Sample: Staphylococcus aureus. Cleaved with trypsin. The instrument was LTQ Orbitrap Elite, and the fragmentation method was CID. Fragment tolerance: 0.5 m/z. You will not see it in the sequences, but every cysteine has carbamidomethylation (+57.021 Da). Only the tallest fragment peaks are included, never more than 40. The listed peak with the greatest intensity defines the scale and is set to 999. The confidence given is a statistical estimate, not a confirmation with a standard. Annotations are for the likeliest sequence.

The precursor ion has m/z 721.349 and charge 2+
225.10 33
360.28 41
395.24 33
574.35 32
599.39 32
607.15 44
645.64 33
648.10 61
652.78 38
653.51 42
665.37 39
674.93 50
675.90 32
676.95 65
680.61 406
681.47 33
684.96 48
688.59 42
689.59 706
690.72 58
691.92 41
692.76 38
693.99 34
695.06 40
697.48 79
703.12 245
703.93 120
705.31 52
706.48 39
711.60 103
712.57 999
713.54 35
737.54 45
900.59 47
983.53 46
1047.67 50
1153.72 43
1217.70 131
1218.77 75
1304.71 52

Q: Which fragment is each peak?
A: 360.28 [y3 +GQR]; 574.35 [y5 +TI]; 737.54 [y6 +Y]; 900.59 [y7 +Y]; 1047.67 [y8 +M[+15.9949]]; 1217.70 [y10 +GL]; 1304.71 [y11 +S]; 225.10 [b2 +HS]; 395.24 [b4 +GL]; 705.31 [b6 +M[+15.9949]Y]; 712.57 [parent-H2O^2+]; 1218.77 [y10 isotope]

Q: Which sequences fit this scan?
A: HSGLM[+15.9949]YYTIGQR [secure]

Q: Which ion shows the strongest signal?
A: The ion at m/z 712.57 is parent-H2O^2+, corresponding to the whole peptide after loss of water.

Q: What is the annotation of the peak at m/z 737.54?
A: Assignment for m/z 737.54: y6, i.e. the last 6 residues (YTIGQR), charge 1+.

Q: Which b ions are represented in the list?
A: b2, b4 and b6.